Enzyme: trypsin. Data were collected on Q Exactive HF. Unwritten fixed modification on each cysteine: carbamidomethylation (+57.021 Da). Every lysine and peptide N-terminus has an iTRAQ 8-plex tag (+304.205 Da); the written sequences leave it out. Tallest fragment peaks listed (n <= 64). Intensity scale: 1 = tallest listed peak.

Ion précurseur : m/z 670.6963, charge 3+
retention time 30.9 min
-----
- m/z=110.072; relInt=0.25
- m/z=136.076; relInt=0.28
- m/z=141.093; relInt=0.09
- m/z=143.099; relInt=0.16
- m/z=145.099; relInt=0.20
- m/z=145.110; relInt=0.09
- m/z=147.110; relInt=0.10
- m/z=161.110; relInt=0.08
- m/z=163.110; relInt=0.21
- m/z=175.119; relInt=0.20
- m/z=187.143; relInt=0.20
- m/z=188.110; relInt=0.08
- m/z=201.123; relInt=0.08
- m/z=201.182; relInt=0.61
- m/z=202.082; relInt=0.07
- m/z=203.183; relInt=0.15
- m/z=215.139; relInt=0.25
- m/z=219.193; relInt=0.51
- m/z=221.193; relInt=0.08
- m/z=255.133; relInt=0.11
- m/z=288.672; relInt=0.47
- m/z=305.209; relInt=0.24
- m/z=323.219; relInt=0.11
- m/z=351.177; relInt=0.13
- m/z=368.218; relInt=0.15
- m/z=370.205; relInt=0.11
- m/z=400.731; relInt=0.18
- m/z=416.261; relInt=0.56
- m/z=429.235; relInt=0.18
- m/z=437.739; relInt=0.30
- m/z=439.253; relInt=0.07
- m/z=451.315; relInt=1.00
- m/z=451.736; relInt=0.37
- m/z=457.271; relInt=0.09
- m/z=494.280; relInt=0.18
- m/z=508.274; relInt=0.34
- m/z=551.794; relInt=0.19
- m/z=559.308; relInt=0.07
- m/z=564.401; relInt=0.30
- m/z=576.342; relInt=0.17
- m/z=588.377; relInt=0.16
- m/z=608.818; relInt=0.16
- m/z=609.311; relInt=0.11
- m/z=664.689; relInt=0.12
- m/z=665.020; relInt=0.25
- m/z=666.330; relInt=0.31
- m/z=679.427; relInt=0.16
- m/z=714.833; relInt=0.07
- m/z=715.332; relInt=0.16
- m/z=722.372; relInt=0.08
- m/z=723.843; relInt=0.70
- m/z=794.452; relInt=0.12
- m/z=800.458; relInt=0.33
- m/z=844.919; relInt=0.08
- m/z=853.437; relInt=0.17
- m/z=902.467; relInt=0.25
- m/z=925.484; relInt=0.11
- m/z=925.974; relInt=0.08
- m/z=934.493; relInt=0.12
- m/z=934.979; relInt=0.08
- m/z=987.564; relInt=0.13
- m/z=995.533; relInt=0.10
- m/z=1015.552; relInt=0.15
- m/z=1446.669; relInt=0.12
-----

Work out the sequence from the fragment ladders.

The precursor ion at m/z 670.6963 carries charge 3+, so its neutral mass is 2009.067 Da.

Start at 19.018 (water plus a proton) and follow the y series from the C-terminus:
y1 451.315: +432.297 = K(+304.21)
y2 564.401: +113.086 = L/I
y3 679.427: +115.026 = D
y4 794.452: +115.025 = D
y6 995.533: +201.081 = possibly N + S (order not shown)
Step from the last y ion to MH+: 1014.54 = an unassigned stretch

b ions: N-terminus first, starting mass one proton (1.007):
b2 576.342: +575.335 = possibly D + R, after taking off the terminal +304.21 (order not shown)
b4 902.467: +326.125 = a mass that would fit Y + Y
b5 1015.552: +113.085 = L/I
b ion 1446.669: +431.117 = an unassigned stretch
Going from the last b ion to the whole peptide (MH+ minus water): 545.39 = possibly K(+304.21) + L/I (order not shown)

Reading, N- to C-terminus: [gap 575.335][gap 326.125]L[gap 201.081]DDLK (unresolved stretches are given as masses). Any L could be I.

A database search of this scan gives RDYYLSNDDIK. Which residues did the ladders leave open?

- (itraq8)-RD: calculated 575.333, observed 575.335
- YY: calculated 326.127, observed 326.125
- SN: calculated 201.075, observed 201.081
Peptide mass: 2009.068 Da (calculated).

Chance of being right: 99%
Peak assignments: y_1 451.315, y_2 564.401, y_3 679.427, y_4 794.452, y_6 995.533, b_2 576.342, b_2(2+) 288.672, b_3(2+) 370.205, b_4 902.467, b_4(2+) 451.736, b_5 1015.552, b_5(2+) 508.274, b_6(2+) 551.794, b_7(2+) 608.818, b_8(2+) 666.330, b_9 1446.669, b_9(2+) 723.843, b_2-17 559.308, b_3-17 722.372, b_9-18(2+) 714.833, b_9-17(2+) 715.332, precursor-18(3+) 664.689, precursor-17(3+) 665.020, int. LS 201.123, int. SN 202.082, immonium Y 136.076, whole tag 305.209